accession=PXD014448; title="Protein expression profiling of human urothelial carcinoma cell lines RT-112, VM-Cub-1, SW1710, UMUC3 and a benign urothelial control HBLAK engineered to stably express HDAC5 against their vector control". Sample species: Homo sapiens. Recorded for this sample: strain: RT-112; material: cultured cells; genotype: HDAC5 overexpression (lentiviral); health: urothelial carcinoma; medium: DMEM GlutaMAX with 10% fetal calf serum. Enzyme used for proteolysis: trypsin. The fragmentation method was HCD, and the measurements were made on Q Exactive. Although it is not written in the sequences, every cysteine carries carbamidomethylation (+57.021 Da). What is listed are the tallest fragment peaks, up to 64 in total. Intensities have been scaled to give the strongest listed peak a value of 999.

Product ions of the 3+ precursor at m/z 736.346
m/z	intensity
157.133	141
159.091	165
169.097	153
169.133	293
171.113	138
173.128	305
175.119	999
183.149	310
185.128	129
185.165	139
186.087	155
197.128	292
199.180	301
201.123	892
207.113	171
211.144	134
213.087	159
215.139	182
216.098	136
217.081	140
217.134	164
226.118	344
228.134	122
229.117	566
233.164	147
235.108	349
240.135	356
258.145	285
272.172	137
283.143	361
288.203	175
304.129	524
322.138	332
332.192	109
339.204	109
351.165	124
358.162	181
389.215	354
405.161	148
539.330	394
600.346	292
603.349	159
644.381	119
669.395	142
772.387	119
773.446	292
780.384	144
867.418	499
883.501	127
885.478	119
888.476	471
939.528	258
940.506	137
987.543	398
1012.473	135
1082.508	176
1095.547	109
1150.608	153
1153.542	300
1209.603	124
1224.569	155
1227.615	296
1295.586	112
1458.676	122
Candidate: YAESLGQYAAASQSCNFALR
P(correct): 90%
Modifications: only the fixed ones
Elemental formula: C95H143N27O32S
Theoretical neutral mass: 2206.0113 Da
Share of listed intensity explained: 20%
Bond coverage: 9 of 19
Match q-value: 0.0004
From protein: N-alpha-acetyltransferase 25, NatB auxiliary subunit (NAA25, Q14CX7)
Protein positions: 549-568
Organism: Homo sapiens
Measured neutral mass: 2206.016 Da
Residues the ladder does not order: Y1-A2, E3-Q7, Y8-A9, S12-Q13, C15-A18
Identified fragments:
157.133	141	unassigned
159.091	165	unassigned
169.097	153	unassigned
169.133	293	unassigned
171.113	138	unassigned
173.128	305	unassigned
175.119	999	y1
183.149	310	unassigned
185.128	129	unassigned
185.165	139	unassigned
186.087	155	unassigned
197.128	292	unassigned
199.180	301	unassigned
201.123	892	unassigned
207.113	171	a2
211.144	134	unassigned
213.087	159	unassigned
215.139	182	unassigned
216.098	136	unassigned
217.081	140	unassigned
217.134	164	unassigned
226.118	344	unassigned
228.134	122	unassigned
229.117	566	unassigned
233.164	147	unassigned
235.108	349	b2
240.135	356	unassigned
258.145	285	unassigned
272.172	137	unassigned
283.143	361	unassigned
288.203	175	y2
304.129	524	unassigned
322.138	332	unassigned
332.192	109	unassigned
339.204	109	unassigned
351.165	124	unassigned
358.162	181	unassigned
389.215	354	unassigned
405.161	148	unassigned
539.330	394	unassigned
600.346	292	unassigned
603.349	159	unassigned
644.381	119	unassigned
669.395	142	unassigned
772.387	119	unassigned
773.446	292	unassigned
780.384	144	y6
867.418	499	y7
883.501	127	unassigned
885.478	119	unassigned
888.476	471	unassigned
939.528	258	unassigned
940.506	137	unassigned
987.543	398	unassigned
1012.473	135	unassigned
1082.508	176	y9
1095.547	109	unassigned
1150.608	153	unassigned
1153.542	300	y10
1209.603	124	unassigned
1224.569	155	y11
1227.615	296	unassigned
1295.586	112	unassigned
1458.676	122	y13